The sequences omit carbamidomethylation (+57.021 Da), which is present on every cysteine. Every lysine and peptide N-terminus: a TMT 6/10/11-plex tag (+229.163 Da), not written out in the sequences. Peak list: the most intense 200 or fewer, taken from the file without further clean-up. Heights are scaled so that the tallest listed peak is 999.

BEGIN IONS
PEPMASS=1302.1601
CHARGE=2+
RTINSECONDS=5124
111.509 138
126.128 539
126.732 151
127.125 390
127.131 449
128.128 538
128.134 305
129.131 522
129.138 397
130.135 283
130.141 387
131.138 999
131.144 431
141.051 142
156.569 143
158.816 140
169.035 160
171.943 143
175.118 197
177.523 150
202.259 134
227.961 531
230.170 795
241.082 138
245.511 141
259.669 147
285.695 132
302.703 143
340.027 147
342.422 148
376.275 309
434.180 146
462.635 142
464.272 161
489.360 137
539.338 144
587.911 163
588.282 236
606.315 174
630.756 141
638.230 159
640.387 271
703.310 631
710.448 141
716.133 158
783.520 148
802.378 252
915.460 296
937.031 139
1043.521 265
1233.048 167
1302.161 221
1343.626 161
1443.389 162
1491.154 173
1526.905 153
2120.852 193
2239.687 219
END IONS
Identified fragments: 376.275 y1, 539.338 y2, 640.387 y3, 588.282 b3, 703.310 b4, 802.378 b5, 915.460 b6, 1043.521 b7, 1302.161 parent 2+, 230.170 tag ion, 126.128 tag reporter, 127.125 tag reporter, 127.131 tag reporter, 128.128 tag reporter, 128.134 tag reporter, 129.131 tag reporter, 129.138 tag reporter, 130.135 tag reporter, 130.141 tag reporter, 131.138 tag reporter, 131.144 tag reporter
Likeliest peptide: NEDDVLQLSDVDYLDTYK
Confidence: fairly confident, 90%
Calculated monoisotopic mass: 2602.3056 Da
Backbone bonds with an ion: 8 of 17
Taxon: Drosophila melanogaster
Precursor neutral mass: 2602.306 Da
Order not fixed by the main ion series: N1-D3, L8-D15

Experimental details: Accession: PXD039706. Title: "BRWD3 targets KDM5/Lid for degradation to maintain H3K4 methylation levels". Biological source: Drosophila melanogaster. Recorded for this sample: material: embryos; time: 18-24 h after egg laying; extract: anti-HA immunoprecipitation; mixed conditions: BRWD3-HA IP and Oregon-R control IP, 3 replicates each. Cleaved with trypsin. Fragmentation by HCD; spectra measured on Orbitrap Fusion.